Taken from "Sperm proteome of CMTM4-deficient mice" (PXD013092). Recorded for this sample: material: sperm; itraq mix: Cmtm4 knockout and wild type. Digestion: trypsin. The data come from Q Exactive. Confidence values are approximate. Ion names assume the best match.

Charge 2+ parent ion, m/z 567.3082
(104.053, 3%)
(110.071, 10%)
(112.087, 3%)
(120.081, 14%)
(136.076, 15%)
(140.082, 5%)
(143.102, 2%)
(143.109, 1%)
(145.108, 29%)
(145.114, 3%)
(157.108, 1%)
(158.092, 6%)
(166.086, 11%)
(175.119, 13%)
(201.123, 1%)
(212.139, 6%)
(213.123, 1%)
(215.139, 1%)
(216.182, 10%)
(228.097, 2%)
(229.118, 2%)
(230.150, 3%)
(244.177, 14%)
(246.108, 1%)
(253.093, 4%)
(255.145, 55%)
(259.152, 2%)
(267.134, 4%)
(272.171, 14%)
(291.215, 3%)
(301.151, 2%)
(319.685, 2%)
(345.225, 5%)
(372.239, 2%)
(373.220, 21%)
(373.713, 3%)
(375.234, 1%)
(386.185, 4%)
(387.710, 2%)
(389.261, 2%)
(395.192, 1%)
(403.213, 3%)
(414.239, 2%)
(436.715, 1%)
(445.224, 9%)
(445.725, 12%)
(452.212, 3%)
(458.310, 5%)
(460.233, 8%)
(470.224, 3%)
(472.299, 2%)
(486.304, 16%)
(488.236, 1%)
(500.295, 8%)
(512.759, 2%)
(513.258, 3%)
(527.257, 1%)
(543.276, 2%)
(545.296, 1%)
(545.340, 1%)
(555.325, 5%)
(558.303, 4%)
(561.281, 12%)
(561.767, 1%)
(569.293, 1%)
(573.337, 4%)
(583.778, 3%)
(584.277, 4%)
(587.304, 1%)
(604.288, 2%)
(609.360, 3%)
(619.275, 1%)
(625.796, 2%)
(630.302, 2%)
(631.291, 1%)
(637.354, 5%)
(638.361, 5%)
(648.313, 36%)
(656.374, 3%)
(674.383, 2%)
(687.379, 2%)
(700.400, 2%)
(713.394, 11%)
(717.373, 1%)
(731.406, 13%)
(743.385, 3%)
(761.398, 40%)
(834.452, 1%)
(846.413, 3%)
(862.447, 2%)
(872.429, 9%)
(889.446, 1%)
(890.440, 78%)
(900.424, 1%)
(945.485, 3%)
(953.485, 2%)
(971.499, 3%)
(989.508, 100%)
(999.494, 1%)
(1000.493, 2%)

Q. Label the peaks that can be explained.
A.
* 104.053 = imm M
* 112.087 = imm R-NH3
* 145.108 = cleaved tag
* 157.108 = y1-H2O
* 158.092 = y1-NH3
* 175.119 = y1
* 201.123 = LS internal
* 216.182 = a1
* 228.097 = STG-H2O internal
* 244.177 = b1
* 246.108 = STG internal
* 255.145 = y2-NH3
* 272.171 = y2
* 345.225 = a2
* 373.220 = b2
* 386.185 = y3-NH3
* 403.213 = y3
* 436.715 = y8-H2O++
* 445.725 = y8++
* 458.310 = a3
* 460.233 = y4
* 486.304 = b3
* 543.276 = y5-H2O
* 545.340 = a4
* 555.325 = b4-H2O
* 558.303 = prec-H2O++
* 561.281 = y5
* 573.337 = b4
* 630.302 = y6-H2O
* 631.291 = y6-NH3
* 648.313 = y6
* 656.374 = b5-H2O
* 674.383 = b5
* 713.394 = b6-H2O
* 731.406 = b6
* 743.385 = y7-H2O
* 761.398 = y7
* 834.452 = a7
* 862.447 = b7
* 872.429 = y8-H2O
* 890.440 = y8

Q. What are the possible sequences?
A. [iTRAQ4plex]-VELSTGMPR
ID confidence: 0.99

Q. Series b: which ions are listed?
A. b1, b2, b3, b4, b5, b6 and b7.

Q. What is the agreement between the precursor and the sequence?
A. Theoretical m/z = 567.3089, thus error = -1.2 ppm.

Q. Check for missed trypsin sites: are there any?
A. Count: 0.

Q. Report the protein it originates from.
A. Serine/arginine-rich splicing factor 7 (Srsf7, Q8BL97), residues 108 to 116.